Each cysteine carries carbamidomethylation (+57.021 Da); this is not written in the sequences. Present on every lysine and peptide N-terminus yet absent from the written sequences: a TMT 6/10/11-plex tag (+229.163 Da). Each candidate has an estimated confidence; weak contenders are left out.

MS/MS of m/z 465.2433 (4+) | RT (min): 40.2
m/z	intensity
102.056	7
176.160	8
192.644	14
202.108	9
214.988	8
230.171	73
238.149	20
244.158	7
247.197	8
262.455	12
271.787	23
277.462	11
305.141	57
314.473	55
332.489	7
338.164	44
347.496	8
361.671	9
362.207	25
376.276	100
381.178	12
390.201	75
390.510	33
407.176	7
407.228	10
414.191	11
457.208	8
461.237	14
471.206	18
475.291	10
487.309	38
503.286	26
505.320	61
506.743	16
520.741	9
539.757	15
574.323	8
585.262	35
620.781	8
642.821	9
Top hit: CIASNQVEALEK + a calcium ion in place of two protons (+37.947 Da) (site open)
Assignment confidence: 40%
Next best: anything else 60%
Measured neutral mass: 1856.944 Da
Fragment annotation: y1+ (376.276) | b1+ (390.201) | intact tag (230.171) | y2+ (505.320) | y2-H2O+ (487.309) | b2+ (503.286) | a1+ (362.207) | a2+ (475.291) | y9++ (642.821) | b3+ (574.323) | imm(E) (102.056) | y2-H2O++ (244.158)

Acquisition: Taxon: Mus musculus. Muscle cryosections lysed in SDS, filter-aided digestion with trypsin, TMT10plex labelling, IPG-IEF pH 3.7-4.9 peptide fractionation; nanoLC C18 with DMSO/formic acid gradient, Q Exactive data-dependent top-5 HCD. The sample: strain: C57BL/6 background; material: tibialis anterior muscle; health: mixed: healthy and Duchenne muscular dystrophy models; time: 80 weeks of age; multiplexed genotypes: wild type, mdx, mdx52 (3 mice each); fraction: IEF fraction 61. Digestion was done with trypsin. Instrument: Q Exactive; fragmentation: HCD.